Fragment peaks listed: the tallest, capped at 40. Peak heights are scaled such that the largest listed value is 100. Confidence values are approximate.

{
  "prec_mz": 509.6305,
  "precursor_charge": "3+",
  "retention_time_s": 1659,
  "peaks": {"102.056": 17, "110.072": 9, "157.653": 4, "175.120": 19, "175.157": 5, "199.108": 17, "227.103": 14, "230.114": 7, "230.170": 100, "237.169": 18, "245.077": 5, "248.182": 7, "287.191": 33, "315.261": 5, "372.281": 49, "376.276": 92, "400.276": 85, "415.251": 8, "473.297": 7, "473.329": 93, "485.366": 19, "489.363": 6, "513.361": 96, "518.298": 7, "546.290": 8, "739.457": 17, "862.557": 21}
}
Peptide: [TMT6plex]-GIIPEADEPK[TMT6plex]
Reliability: confident, 99%
Modifications: a TMT 6/10/11-plex tag on the N-terminus and a TMT 6/10/11-plex tag on K10 | Mass error: -4.0 ppm | Matched intensity: 85% | Backbone bonds with an ion: 6 of 9 | Neutral mass: 1525.870 Da | Residues whose order the peaks leave open: P4-E5, A6-E8
Marked peaks:
- y1 +K[TMT6plex], 376.276
- y2 +P, 473.329
- y2^2+, 237.169
- b1 +[TMT6plex]-G, 287.191
- b2 +I, 400.276
- b3 +I, 513.361
- b5 +PE, 739.457
- a2, 372.281
- a3, 485.366
- internal PE-28, 199.108
- internal PE, 227.103
- internal DE, 245.077
- imm E, 102.056
- tag ion, 230.170

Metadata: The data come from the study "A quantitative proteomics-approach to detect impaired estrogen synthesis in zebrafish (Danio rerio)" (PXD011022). The sample derives from Danio rerio. The sample: material: testis; time: 21 days exposure. The sample was digested using trypsin. Analysis was carried out on Q Exactive.